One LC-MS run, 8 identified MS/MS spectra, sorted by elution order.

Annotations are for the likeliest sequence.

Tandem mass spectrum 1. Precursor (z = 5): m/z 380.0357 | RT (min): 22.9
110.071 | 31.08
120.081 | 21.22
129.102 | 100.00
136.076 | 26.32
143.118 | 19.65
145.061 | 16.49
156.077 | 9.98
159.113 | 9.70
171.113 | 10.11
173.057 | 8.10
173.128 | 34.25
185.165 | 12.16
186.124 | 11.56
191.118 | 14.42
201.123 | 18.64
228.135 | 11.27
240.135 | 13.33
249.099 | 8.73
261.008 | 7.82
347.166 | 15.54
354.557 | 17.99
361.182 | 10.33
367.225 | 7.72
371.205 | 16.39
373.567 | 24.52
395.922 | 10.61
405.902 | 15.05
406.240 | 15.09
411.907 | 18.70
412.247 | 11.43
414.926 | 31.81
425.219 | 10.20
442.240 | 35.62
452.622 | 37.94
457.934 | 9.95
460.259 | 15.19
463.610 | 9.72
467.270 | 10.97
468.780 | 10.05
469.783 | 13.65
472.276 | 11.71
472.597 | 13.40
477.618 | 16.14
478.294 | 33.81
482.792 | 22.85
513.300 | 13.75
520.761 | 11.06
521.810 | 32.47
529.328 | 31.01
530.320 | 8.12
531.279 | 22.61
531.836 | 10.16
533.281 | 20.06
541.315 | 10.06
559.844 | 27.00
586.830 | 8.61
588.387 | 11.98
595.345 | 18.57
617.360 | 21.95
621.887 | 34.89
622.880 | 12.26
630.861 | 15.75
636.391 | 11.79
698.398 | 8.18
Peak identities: 186.124 (y(3)-18^2+), 228.135 (GAV internal), 371.205 (b(4)), 395.922 (y(11)^3+), 414.926 (y(12)^3+), 425.219 (b(5)-17), 442.240 (b(5)), 452.622 (y(13)^3+), 529.328 (y(10)^2+), 541.315 (b(6)), 588.387 (y(5)), 621.887 (y(12)^2+), 636.391 (b(7)-18)
Sequences that fit:
* KNAGAVIGKGGKNIKALRT | fairly confident, 90%
Calculated mass: 1895.1429 Da | Explained intensity: 23% | Bond coverage: 7 of 18 | Protein: Heterogeneous nuclear ribonucleoprotein K (HNRNPK, P61978) | Position in protein: 52-70

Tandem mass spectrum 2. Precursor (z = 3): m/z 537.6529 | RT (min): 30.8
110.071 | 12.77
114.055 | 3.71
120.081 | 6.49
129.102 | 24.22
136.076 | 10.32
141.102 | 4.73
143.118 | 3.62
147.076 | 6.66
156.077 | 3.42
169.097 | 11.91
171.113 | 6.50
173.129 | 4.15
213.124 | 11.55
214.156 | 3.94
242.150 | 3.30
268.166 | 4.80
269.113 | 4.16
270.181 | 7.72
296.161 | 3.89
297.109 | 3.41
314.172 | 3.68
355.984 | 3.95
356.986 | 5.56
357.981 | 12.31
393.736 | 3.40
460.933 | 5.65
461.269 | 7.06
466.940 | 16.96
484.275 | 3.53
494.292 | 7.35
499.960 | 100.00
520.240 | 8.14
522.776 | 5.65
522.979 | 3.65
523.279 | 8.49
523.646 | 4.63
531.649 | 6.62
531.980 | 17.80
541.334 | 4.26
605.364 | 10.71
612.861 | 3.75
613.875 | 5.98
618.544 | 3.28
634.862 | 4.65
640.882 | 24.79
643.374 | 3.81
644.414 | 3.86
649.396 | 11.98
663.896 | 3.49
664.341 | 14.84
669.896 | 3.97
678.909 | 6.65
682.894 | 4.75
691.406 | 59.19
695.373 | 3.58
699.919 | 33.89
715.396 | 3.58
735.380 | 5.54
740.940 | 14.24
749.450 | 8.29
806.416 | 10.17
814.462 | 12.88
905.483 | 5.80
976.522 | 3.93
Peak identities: 114.055 (b(1)), 213.124 (b(2)), 296.161 (b(3)-18), 314.172 (b(3)), 484.275 (b(9)^2+), 531.649 (parent-18^3+), 531.980 (parent-17^3+), 541.334 (y(9)-17^2+), 605.364 (y(10)-17^2+), 613.875 (y(10)^2+), 640.882 (y(11)-17^2+), 644.414 (y(5)), 649.396 (y(11)^2+), 691.406 (y(12)-17^2+), 699.919 (y(12)^2+), 740.940 (y(13)-17^2+), 749.450 (y(13)^2+)
Sequences that fit:
* (+42.01)-AVTAQAARRKERVL | fairly confident, 90%
Calculated mass: 1609.9376 Da | Explained intensity: 36% | Bond coverage: 5 of 13 | Protein: Phosphomannomutase 1 (PMM1, Q92871) | Position in protein: 2-15
Further peaks fit a co-eluting peptide: PAVAAPAYSRA, 2+, precursor 537.29. Ions: 169.097 (b(2)), 268.166 (b(3)), 664.341 (y(6)), 735.380 (y(7)), 806.416 (y(8)), 905.483 (y(9)), 976.522 (y(10))

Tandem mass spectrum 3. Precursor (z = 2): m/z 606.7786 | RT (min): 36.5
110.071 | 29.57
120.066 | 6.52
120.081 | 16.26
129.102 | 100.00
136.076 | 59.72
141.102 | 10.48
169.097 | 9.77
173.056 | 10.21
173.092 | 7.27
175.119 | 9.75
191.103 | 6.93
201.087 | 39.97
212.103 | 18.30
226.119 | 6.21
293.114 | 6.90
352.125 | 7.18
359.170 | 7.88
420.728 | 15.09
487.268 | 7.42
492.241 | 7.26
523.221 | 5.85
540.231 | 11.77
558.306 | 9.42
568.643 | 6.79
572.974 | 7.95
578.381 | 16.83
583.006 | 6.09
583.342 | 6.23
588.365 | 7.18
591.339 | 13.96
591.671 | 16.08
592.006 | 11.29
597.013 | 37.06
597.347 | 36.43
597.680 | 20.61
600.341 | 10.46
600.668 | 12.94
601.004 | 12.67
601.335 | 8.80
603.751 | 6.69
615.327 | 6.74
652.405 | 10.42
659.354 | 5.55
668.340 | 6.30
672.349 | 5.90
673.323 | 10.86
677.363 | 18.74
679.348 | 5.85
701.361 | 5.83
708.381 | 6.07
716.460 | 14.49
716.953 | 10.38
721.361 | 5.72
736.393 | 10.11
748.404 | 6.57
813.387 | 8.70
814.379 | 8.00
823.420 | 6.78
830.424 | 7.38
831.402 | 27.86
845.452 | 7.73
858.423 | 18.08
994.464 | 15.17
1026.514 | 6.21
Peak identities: 136.076 (immonium Y), 173.056 (b(2)), 201.087 (y(2)-18), 212.103 (GGP internal), 492.241 (y(8)^2+), 523.221 (b(6)-17), 540.231 (b(6)), 668.340 (b(7)), 673.323 (y(5)), 813.387 (b(8)-18), 814.379 (b(8)-17), 831.402 (b(8)), 994.464 (b(9))
Sequences that fit:
* DGGPNVKYYEA | confident, 99%
Calculated mass: 1211.5459 Da | Explained intensity: 26% | Bond coverage: 6 of 10 | Protein: SWI/SNF complex subunit SMARCC2 (SMARCC2, Q8TAQ2) | Position in protein: 7-17

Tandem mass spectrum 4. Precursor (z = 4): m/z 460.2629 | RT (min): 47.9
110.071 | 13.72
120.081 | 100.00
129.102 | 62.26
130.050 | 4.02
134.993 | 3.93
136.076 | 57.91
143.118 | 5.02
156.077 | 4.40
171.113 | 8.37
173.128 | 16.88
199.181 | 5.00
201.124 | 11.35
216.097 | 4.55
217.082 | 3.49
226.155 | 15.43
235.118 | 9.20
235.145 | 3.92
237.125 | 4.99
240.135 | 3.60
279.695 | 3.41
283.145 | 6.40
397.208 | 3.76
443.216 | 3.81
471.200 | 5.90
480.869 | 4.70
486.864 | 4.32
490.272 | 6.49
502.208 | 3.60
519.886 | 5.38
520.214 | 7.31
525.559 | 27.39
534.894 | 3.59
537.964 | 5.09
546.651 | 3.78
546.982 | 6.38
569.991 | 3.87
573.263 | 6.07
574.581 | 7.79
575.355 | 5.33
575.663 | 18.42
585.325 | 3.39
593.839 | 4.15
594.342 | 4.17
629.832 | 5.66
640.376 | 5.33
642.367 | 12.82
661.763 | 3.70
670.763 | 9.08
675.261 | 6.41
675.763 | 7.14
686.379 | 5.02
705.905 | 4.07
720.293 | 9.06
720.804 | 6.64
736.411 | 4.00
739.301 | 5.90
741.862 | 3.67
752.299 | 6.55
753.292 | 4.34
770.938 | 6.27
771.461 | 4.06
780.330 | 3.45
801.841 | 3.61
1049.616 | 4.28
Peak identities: 110.071 (immonium H), 136.076 (immonium Y), 171.113 (a(2)), 585.325 (y(10)-17^2+), 593.839 (y(10)^2+), 594.342 (y(10)^2+ isotope), 642.367 (y(11)^2+), 736.411 (y(6)), 770.938 (y(14)^2+), 1049.616 (y(9))
Sequences that fit:
* PTVASVPHSIINGYKRV | fairly confident, 90%
Calculated mass: 1837.0210 Da | Explained intensity: 19% | Bond coverage: 5 of 16

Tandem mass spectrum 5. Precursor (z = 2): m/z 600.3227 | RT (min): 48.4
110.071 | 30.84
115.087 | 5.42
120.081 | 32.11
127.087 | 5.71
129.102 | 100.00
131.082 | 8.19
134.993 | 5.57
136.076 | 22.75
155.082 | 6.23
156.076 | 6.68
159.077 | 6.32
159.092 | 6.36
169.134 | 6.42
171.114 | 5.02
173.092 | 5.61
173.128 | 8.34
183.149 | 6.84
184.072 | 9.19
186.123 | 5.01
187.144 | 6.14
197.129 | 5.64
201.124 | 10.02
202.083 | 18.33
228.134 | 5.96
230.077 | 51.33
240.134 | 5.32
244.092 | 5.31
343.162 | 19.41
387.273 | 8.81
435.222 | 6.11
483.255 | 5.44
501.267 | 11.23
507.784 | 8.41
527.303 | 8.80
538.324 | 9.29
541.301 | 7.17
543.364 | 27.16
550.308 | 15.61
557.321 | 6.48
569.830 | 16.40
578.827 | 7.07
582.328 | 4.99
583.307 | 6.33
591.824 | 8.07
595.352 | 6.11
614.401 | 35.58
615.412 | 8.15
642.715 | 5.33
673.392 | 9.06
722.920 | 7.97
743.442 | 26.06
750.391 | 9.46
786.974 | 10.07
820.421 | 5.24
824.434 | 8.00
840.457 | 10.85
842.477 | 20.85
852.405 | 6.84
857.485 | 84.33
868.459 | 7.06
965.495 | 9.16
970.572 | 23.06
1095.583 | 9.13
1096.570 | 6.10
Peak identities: 202.083 (a(2)), 228.134 (AGV internal), 230.077 (b(2)), 343.162 (b(3)), 387.273 (y(3)), 543.364 (y(5)), 614.401 (y(6)), 743.442 (y(7)), 840.457 (y(8)-17), 857.485 (y(8)), 970.572 (y(9))
Sequences that fit:
* NDINEAGVRVL | confident, 99%
Calculated mass: 1198.6306 Da | Explained intensity: 35% | Bond coverage: 6 of 10 | Protein: Ribonuclease inhibitor (RNH1, P13489) | Position in protein: 180-190

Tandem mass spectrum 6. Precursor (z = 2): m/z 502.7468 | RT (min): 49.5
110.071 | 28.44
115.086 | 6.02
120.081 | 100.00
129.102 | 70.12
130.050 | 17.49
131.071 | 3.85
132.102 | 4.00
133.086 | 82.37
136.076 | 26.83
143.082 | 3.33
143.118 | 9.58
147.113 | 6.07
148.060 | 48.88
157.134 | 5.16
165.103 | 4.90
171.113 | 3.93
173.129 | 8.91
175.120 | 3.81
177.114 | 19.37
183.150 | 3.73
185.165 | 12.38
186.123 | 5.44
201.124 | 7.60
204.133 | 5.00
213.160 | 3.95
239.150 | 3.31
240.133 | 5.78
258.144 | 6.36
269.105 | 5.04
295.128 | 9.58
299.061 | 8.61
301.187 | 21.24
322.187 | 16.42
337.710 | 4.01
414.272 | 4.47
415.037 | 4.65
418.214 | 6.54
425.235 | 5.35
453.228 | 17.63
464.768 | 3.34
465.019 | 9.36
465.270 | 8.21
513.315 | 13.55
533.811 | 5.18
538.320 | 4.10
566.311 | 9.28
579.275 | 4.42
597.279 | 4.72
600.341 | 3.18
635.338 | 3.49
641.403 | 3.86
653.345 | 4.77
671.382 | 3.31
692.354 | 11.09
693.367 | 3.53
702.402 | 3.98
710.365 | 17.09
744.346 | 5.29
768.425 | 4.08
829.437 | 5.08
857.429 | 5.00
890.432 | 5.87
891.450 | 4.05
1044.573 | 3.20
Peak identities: 110.071 (immonium H), 120.081 (immonium F), 130.050 (y(1)-18), 148.060 (y(1)), 157.134 (a(2)), 240.133 (ISG-18 internal), 258.144 (ISG internal), 295.128 (y(2)), 322.187 (b(3)), 425.235 (a(4)), 453.228 (b(4)), 538.320 (a(5)), 566.311 (b(5)), 635.338 (b(6)-18), 653.345 (b(6)), 692.354 (b(7)-18), 710.365 (b(7)), 829.437 (a(8)), 857.429 (b(8))
Sequences that fit:
* IAHMISGFE | confident, 99%
Calculated mass: 1003.4797 Da | Explained intensity: 42% | Bond coverage: 6 of 8 | Protein: Proteasome subunit beta type-4 (PSMB4, P28070) | Position in protein: 256-264

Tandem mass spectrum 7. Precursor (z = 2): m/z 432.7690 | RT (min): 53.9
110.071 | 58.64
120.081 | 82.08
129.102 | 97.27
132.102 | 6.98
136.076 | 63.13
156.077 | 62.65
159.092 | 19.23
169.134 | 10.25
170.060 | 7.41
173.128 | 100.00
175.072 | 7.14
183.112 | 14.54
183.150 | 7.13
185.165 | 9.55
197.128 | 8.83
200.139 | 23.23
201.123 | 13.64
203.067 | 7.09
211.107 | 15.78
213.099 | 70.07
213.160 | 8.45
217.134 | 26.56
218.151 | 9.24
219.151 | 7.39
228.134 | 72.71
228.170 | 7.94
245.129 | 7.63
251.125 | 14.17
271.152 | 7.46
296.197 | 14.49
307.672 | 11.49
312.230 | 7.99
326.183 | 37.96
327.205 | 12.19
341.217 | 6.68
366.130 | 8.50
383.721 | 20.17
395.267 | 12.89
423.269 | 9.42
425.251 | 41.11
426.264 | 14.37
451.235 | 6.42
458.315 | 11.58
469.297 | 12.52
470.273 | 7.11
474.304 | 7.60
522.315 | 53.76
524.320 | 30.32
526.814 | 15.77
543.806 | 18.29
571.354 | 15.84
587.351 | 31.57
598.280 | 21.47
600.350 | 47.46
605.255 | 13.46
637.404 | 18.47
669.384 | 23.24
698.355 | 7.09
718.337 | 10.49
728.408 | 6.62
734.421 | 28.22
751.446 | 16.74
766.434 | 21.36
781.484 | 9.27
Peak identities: 110.071 (immonium H), 156.077 (y(1)), 200.139 (a(2)), 211.107 (b(2)-17), 213.099 (y(2)), 228.134 (b(2)), 312.230 (IVV internal), 326.183 (y(3)), 327.205 (NIV internal), 341.217 (b(3)), 425.251 (y(4)), 524.320 (y(5)), 637.404 (y(6)), 734.421 (y(7)-17), 751.446 (y(7))
Sequences that fit:
* INIVVIGH | confident, 99%
Calculated mass: 863.5229 Da | Explained intensity: 34% | Bond coverage: 7 of 7

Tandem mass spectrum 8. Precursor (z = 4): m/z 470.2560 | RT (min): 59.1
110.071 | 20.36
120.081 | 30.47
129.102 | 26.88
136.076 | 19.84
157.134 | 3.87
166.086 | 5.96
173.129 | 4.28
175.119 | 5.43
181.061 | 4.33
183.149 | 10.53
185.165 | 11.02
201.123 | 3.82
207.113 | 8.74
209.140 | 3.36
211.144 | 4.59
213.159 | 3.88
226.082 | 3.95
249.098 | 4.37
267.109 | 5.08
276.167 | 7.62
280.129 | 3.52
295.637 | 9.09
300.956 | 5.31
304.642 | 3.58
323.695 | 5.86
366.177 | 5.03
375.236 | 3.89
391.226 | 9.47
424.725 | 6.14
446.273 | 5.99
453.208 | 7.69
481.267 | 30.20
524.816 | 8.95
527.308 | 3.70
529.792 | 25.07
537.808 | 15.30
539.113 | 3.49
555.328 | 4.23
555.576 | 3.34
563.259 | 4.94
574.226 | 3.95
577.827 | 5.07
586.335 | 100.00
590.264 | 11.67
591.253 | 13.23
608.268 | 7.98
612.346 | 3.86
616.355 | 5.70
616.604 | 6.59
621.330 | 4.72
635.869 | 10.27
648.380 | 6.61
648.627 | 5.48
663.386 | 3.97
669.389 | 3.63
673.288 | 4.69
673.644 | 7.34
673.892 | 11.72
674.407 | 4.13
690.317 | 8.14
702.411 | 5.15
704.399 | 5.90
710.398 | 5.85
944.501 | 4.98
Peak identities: 110.071 (immonium H), 173.129 (LS-28 internal), 183.149 (PL-28 internal), 201.123 (LS internal), 211.144 (PL internal), 226.082 (b(2)-17), 249.098 (EH-18 internal), 267.109 (EH internal), 295.637 (b(5)-18^2+), 304.642 (b(5)^2+), 323.695 (y(5)^2+), 366.177 (VEH internal), 391.226 (y(10)^3+), 453.208 (b(4)-18), 481.267 (y(8)^2+), 537.808 (y(9)^2+), 577.827 (y(10)-17^2+), 586.335 (y(10)^2+), 590.264 (b(5)-18), 591.253 (b(5)-17), 635.869 (y(11)^2+), 690.317 (b(6)-17), 704.399 (y(12)^2+), 944.501 (y(8)-17)
Sequences that fit:
* QNVEHVPLSLDRAMRL | fairly confident, 90%
Calculated mass: 1876.9942 Da | Explained intensity: 50% | Bond coverage: 6 of 15 | Protein: Proteasome subunit beta type-1 (PSMB1, P20618) | Position in protein: 187-202

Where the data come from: The study's record names Escherichia coli and Homo sapiens. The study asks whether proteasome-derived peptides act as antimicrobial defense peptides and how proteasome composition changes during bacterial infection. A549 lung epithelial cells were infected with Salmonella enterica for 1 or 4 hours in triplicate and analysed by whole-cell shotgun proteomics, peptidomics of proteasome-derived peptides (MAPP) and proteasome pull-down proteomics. Undigested sample; no protease applied. The fragmentation method was HCD, and the measurements were made on Orbitrap Exploris 480.